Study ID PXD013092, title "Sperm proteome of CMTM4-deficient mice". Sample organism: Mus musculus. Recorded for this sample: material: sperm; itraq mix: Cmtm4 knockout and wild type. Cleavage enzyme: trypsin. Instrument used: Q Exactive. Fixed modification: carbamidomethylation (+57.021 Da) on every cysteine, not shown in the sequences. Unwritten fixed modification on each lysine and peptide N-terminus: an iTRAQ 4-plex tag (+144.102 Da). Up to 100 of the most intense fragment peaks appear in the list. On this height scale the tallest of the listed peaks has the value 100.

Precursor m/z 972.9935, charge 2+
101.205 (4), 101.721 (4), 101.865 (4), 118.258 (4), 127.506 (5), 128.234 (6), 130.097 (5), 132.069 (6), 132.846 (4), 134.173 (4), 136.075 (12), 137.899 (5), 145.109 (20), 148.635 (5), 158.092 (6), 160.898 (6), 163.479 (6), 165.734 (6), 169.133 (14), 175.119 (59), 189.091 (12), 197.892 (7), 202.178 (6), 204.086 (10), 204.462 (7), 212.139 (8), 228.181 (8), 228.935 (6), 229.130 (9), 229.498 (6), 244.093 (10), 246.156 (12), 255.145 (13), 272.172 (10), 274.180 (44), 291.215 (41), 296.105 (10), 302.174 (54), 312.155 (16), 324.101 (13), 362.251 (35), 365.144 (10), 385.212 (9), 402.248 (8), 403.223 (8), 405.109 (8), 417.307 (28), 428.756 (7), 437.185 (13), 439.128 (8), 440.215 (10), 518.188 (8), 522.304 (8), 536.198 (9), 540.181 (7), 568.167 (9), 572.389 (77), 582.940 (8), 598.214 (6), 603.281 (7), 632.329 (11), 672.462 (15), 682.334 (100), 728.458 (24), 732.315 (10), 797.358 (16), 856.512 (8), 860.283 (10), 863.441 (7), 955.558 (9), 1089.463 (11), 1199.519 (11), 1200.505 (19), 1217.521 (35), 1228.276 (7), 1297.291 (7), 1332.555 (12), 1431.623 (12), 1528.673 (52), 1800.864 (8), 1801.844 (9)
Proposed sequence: KPVDQYEDCYLAR
Confidence: confident
Alternatives: none
Modified residues: only the fixed ones
Elemental formula: C80[13C]6H133N21[15N]2O26S
Calculated mass: 1943.9655 Da
Precursor mass error: +3.6 ppm
Explained intensity: 48%
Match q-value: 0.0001
Source protein: Serotransferrin (Tf, Q921I1)
Protein's organism: Mus musculus
Peak identities: 136.075 imm Y, 145.109 whole tag, 158.092 y1-NH3+, 175.119 y1+, 229.130 y2-NH3+, 246.156 y2+, 312.155 internal PVD, 405.109 internal EDC, 417.307 b1+, 437.185 internal CYL, 439.128 internal DCY, 440.215 internal PVDQ, 522.304 y4+, 536.198 internal DQYE, 568.167 internal YEDC, 603.281 internal PVDQY, 632.329 b8++, 682.334 y5+, 728.458 b4+, 732.315 internal PVDQYE, 797.358 y6+, 856.512 b5+, 1089.463 y8+, 1199.519 y9-H2O+, 1200.505 y9-NH3+, 1217.521 y9+, 1332.555 y10+, 1431.623 y11+, 1528.673 y12+